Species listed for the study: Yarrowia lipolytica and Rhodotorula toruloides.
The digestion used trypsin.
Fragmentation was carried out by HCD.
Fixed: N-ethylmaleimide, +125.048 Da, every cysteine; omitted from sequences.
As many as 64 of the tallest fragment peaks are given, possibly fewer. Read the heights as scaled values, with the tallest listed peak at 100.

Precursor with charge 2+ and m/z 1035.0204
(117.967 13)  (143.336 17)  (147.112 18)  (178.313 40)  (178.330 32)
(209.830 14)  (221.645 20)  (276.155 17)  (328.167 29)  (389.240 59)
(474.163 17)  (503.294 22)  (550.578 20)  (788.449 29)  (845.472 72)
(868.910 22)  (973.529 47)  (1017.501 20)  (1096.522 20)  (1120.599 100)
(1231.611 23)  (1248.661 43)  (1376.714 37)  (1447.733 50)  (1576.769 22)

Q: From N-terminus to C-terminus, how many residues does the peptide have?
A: 18 amino acid residues.

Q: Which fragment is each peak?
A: 147.112 y1, 276.155 y2, 389.240 y3, 788.449 y7, 845.472 y8, 973.529 y9, 1120.599 y10, 1248.661 y11, 1376.714 y12, 1096.522 b9, 328.167 b3-H2O

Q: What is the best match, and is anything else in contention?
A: MLTFEAQQFQGTNAIIEK
Reliability: secure